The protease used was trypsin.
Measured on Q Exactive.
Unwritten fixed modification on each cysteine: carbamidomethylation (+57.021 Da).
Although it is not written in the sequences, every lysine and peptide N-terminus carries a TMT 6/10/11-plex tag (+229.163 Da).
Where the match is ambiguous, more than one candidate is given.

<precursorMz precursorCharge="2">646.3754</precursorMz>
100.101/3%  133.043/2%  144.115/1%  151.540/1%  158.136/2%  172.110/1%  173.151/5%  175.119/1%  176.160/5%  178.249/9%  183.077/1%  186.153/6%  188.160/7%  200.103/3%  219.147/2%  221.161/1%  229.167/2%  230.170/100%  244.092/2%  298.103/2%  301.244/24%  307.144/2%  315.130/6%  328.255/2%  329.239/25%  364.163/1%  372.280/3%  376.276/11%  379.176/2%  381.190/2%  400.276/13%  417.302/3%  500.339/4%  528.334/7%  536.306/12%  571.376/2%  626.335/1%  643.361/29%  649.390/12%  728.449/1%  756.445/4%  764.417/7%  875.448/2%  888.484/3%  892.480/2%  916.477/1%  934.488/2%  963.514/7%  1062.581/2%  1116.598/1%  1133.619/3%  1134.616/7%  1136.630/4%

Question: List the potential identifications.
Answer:
* VAQDLCK: 0.99

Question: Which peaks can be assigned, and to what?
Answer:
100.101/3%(none)  133.043/2%(imm. C(cam))  144.115/1%(none)  151.540/1%(none)  158.136/2%(none)  172.110/1%(none)  173.151/5%(none)  175.119/1%(none)  176.160/5%(none)  178.249/9%(none)  183.077/1%(none)  186.153/6%(none)  188.160/7%(none)  200.103/3%(int AQ)  219.147/2%(none)  221.161/1%(none)  229.167/2%(none)  230.170/100%(intact tag)  244.092/2%(int QD)  298.103/2%(none)  301.244/24%(a1)  307.144/2%(none)  315.130/6%(int AQD)  328.255/2%(none)  329.239/25%(b1)  364.163/1%(none)  372.280/3%(a2)  376.276/11%(y1)  379.176/2%(none)  381.190/2%(none)  400.276/13%(b2)  417.302/3%(none)  500.339/4%(a3)  528.334/7%(b3)  536.306/12%(y2)  571.376/2%(none)  626.335/1%(b4-17)  643.361/29%(b4)  649.390/12%(y3)  728.449/1%(a5)  756.445/4%(b5)  764.417/7%(y4)  875.448/2%(y5-17)  888.484/3%(a6)  892.480/2%(y5)  916.477/1%(b6)  934.488/2%(none)  963.514/7%(y6)  1062.581/2%(none)  1116.598/1%(none)  1133.619/3%(none)  1134.616/7%(none)  1136.630/4%(none)

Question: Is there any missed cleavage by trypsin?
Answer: No site was missed.

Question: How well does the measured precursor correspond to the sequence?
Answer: The mass error is -0.7 ppm, as the calculated m/z is 646.3759.

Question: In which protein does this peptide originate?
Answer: Electron transfer flavoprotein subunit alpha, mitochondrial (ETFA, P13804), residues 63 to 69.

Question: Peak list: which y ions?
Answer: y1, y2, y3, y4, y5 and y6.